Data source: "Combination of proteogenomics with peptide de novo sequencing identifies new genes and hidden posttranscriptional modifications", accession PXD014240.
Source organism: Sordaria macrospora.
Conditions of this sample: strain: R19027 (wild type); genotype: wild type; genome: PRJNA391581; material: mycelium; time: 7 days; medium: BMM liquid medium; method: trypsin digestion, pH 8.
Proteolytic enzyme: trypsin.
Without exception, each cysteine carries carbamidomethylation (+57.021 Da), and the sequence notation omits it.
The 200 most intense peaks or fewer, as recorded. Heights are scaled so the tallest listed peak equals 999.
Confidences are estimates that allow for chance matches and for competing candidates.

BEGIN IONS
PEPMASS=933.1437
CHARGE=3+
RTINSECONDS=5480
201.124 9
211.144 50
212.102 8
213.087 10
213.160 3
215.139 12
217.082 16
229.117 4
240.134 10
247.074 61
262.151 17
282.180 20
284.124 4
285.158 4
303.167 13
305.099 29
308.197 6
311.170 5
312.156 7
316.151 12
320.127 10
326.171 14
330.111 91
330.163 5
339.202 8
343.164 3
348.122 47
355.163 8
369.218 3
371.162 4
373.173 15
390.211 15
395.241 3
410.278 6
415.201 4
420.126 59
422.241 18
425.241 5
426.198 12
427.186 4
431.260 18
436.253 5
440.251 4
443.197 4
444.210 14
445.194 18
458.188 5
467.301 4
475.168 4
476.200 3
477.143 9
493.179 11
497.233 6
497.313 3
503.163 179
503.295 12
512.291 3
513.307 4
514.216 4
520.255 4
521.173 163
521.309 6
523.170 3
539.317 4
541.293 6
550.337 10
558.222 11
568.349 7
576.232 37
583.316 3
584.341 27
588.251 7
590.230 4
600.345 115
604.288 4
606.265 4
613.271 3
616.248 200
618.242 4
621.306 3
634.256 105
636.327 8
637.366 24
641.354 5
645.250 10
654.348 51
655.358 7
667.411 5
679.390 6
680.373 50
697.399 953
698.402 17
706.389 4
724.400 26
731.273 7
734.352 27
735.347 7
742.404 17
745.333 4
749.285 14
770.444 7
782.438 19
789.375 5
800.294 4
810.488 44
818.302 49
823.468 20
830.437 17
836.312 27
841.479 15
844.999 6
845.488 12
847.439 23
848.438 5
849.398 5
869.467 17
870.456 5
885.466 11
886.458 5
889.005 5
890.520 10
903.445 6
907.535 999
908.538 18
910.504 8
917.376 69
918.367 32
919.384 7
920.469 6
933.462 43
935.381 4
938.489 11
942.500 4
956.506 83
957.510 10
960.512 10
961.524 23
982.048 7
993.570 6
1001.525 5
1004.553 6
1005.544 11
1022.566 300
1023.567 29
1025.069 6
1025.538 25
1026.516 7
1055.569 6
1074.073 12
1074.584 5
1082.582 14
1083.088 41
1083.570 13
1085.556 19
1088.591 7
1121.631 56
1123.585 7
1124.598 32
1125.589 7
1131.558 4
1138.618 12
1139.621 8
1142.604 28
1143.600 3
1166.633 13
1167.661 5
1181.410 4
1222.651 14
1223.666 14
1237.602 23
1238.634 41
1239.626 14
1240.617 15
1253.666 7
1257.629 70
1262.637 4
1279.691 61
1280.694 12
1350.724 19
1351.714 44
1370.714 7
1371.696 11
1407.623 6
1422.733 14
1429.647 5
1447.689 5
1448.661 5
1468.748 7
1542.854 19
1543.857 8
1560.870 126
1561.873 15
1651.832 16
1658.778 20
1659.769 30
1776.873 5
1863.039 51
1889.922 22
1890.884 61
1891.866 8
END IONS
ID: [Acetyl]-MMDTIDSVSSKPLAGTVDPLPPLQSR
Confidence in the match: secure
Alternatives: n/a
Modified residues: acetylation on the N-terminus
Formula: C120H201N31O41S2
Monoisotopic mass: 2796.4038 Da
Precursor error: +2.0 ppm
Share of listed intensity explained: 75%
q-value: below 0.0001
Protein: SRP54-type proteins GTP-binding domain-containing protein (SMACR_09270, A0A8S8ZII5)
Position in protein: 1-26
Residues whose order the peaks leave open: M1-M2, P12-L13, G15-T16, S25-R26
Peak identities:
201.12 → internal TV
211.14 → internal PL
213.09 → internal DP
215.14 → internal TI
217.08 → internal DT
229.12 → internal ID
247.07 → internal MD
262.15 → y2
282.18 → internal PLA
285.16 → internal SSK-H2O
303.17 → internal SSK
305.10 → b2
308.20 → internal PLP
312.16 → internal VDP
316.15 → internal IDS
326.17 → internal DPL
330.11 → internal MDT-H2O
339.20 → internal PLQ
348.12 → internal MDT
373.17 → internal GTVD
390.21 → y3
410.28 → internal KPLA
420.13 → b3
425.24 → internal VDPL
436.25 → internal PPLQ
440.25 → internal PLAGT
445.19 → internal DTID
493.18 → a4
503.16 → b4-H2O
503.30 → y4
521.17 → b4
539.32 → internal PLAGTV
583.32 → y5-NH3
600.35 → y5
606.27 → a5
616.25 → b5-H2O
634.26 → b5
679.39 → y6-H2O
680.37 → y6-NH3
697.40 → y6
698.40 → y6 isotope
731.27 → b6-H2O
749.29 → b6
810.49 → y7
818.30 → b7-H2O
836.31 → b7
845.00 → y16++
890.52 → y8-NH3
907.54 → y8
908.54 → y8 isotope
917.38 → b8-H2O
935.38 → b8
1004.55 → y9-H2O
1005.54 → y9-NH3
1022.57 → y9
1023.57 → y9 isotope
1025.07 → y20++
1074.07 → y21-NH3++
1082.58 → y21++
1121.63 → y10
1238.63 → y24-NH3++
1279.69 → y12
1280.69 → y12 isotope
1350.72 → y13
1429.65 → b13-H2O
1447.69 → b13
1542.85 → y15-H2O
1543.86 → y15-H2O isotope
1560.87 → y15
1561.87 → y15 isotope
1658.78 → b16-H2O
1659.77 → b16-NH3
1863.04 → y18
1890.88 → b18